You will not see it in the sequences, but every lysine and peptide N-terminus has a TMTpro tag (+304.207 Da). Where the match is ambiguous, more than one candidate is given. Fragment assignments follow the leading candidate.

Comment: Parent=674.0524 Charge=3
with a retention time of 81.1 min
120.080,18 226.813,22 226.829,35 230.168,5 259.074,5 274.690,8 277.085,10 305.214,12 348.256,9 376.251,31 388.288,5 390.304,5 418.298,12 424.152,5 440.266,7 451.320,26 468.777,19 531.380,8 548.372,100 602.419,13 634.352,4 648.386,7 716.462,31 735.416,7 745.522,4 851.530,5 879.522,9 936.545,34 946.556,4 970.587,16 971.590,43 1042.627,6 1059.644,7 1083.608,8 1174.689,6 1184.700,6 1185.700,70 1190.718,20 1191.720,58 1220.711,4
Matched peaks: 451.320 (y1 +K); 548.372 (y2 +P); 274.690 (y2^2); 418.298 (b1 +I); 531.380 (b2 +I); 602.419 (b3 +A); 716.462 (b4 +N); 879.522 (b5 +Y); 936.545 (b6 +G); 1083.608 (b7 +F); 390.304 (a1); 851.530 (a5); 424.152 (internal FM[Oxidation]E); 120.080 (imm(F)); 305.214 (cleaved tag)
Best hit: IIANYGFM[Oxidation]EIPK [0.99]
Modifications: oxidation on M8
Monoisotopic mass: 2019.1360 Da
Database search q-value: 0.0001
Protein's organism: Bdellovibrio bacteriovorus
Order not fixed by the main ion series: M8-I10

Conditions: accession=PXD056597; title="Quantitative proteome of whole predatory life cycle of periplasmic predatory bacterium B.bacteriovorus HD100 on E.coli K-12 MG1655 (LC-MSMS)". Source species: Bdellovibrio bacteriovorus HD100. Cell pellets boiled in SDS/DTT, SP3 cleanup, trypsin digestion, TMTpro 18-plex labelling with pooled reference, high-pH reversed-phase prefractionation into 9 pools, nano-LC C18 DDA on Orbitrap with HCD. Experimental condition: strain: HD100 and K-12 MG1655; material: cell pellet; genotype: wild type; medium: Ca/HEPES buffer. Digestion: trypsin. Instrument for these spectra: Orbitrap Fusion Lumos.